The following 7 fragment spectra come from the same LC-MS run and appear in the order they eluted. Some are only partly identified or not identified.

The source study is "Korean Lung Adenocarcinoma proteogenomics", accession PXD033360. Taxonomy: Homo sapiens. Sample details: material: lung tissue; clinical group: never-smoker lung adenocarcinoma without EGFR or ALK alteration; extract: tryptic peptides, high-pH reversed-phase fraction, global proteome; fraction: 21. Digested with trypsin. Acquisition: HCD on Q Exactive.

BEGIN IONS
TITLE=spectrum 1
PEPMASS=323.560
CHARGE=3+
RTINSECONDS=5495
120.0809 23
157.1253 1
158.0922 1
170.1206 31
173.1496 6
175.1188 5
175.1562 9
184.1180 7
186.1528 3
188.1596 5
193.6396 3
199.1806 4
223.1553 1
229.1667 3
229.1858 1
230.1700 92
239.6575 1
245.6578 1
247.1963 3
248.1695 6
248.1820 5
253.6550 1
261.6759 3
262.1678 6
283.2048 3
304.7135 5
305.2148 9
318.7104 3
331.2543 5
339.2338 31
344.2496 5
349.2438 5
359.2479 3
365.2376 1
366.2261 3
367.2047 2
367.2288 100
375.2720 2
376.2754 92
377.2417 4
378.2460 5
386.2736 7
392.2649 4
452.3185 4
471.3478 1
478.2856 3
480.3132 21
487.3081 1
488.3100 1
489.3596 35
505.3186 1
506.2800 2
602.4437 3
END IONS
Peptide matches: unassigned

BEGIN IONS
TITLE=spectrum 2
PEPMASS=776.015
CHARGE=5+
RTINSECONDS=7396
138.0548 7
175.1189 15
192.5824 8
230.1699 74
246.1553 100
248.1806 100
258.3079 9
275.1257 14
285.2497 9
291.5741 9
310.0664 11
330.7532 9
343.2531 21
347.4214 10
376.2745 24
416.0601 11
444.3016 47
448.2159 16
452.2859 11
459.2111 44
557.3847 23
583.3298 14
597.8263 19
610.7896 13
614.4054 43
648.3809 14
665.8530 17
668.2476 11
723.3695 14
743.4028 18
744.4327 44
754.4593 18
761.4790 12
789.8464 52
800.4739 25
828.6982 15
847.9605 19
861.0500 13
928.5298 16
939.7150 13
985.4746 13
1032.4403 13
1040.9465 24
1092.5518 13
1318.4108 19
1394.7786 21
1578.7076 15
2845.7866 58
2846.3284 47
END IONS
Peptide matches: not identified

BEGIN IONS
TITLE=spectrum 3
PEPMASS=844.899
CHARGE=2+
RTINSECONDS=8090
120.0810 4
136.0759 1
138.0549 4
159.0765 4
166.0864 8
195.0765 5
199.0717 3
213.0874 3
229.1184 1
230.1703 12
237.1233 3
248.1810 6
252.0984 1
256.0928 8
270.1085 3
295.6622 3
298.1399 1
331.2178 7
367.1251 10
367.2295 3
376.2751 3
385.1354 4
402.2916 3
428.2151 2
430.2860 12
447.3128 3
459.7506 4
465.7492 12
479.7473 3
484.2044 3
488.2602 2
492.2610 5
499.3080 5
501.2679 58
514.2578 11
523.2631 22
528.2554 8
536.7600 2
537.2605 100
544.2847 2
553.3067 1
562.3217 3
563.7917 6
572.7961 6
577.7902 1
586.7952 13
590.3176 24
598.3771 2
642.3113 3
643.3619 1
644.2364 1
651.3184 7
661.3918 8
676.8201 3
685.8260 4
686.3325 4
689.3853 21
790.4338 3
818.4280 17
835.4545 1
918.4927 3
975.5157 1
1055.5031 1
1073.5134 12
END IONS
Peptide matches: unidentified

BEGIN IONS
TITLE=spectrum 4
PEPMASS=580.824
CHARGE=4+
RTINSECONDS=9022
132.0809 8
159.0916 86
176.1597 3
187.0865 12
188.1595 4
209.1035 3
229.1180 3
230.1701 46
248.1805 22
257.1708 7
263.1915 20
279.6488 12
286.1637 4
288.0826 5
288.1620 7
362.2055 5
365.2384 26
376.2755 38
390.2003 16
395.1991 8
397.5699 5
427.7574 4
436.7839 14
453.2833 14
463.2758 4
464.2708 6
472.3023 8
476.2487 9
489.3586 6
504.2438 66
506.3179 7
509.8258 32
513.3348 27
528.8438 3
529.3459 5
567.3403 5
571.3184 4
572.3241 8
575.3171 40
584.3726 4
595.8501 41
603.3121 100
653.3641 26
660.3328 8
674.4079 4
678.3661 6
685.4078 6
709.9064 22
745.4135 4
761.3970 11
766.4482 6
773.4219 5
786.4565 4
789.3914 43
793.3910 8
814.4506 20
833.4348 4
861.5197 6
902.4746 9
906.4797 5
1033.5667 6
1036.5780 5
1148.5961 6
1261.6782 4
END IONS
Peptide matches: unassigned

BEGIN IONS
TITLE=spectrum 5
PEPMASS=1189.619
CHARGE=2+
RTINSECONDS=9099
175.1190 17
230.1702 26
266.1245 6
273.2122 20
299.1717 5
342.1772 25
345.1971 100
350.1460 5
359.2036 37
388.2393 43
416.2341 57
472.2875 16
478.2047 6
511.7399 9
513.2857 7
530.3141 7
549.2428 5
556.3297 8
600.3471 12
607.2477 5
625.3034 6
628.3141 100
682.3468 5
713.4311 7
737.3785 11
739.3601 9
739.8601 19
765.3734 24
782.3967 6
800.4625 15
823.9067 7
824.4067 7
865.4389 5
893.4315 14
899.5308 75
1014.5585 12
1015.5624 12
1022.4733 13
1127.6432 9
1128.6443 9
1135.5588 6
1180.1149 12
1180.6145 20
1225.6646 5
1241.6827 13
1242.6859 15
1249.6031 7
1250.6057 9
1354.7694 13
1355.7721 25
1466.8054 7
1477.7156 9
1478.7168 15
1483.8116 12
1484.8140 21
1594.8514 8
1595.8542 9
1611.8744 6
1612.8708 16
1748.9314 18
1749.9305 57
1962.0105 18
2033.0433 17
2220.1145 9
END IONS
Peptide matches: no confident match
Some peaks fit a peptide that may have been co-isolated: [TMT6plex]-DAPDHQELNLDVSLQLPSR [z=2] - 175.1190 [y1] | 359.2036 [y3] | 416.2341 [b2] | 472.2875 [y4] | 513.2857 [b3] | 600.3471 [y5] | 628.3141 [b4] | 713.4311 [y6] | 765.3734 [b5] | 800.4625 [y7] | 893.4315 [b6] | 899.5308 [y8] | 1014.5585 [y9] | 1022.4733 [b7] | 1127.6432 [y10] | 1135.5588 [b8] | 1241.6827 [y11] | 1249.6031 [b9] | 1354.7694 [y12] | 1477.7156 [b11] | 1483.8116 [y13] | 1611.8744 [y14] | 1748.9314 [y15]

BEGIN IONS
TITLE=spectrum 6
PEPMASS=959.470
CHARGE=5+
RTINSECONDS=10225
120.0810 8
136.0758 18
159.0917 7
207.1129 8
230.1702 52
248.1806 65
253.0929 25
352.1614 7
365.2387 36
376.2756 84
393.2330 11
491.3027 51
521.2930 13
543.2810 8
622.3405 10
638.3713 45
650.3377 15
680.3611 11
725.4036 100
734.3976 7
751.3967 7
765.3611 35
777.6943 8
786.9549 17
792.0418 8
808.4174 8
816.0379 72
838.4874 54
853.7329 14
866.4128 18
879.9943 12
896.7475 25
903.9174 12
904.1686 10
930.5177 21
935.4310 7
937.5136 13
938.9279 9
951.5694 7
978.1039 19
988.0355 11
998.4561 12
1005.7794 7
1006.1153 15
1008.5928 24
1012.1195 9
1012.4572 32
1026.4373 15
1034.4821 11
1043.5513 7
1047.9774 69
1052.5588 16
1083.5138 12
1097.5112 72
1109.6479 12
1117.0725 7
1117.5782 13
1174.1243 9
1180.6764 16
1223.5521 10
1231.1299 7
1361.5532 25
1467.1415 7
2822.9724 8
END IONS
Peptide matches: no confident match

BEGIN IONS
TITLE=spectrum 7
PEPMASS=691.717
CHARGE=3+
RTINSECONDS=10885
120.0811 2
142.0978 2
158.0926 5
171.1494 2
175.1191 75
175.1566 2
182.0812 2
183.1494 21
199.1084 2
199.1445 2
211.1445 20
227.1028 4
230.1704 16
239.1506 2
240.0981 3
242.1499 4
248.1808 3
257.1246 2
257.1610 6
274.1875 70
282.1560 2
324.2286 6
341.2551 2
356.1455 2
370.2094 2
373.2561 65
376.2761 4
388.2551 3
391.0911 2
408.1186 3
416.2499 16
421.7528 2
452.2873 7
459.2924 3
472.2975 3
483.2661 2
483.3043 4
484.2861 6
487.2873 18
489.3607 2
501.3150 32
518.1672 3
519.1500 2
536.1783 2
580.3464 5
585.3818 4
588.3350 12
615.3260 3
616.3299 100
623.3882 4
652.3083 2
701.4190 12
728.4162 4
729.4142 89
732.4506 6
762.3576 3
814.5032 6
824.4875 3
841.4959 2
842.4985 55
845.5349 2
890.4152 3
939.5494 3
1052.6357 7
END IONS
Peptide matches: unknown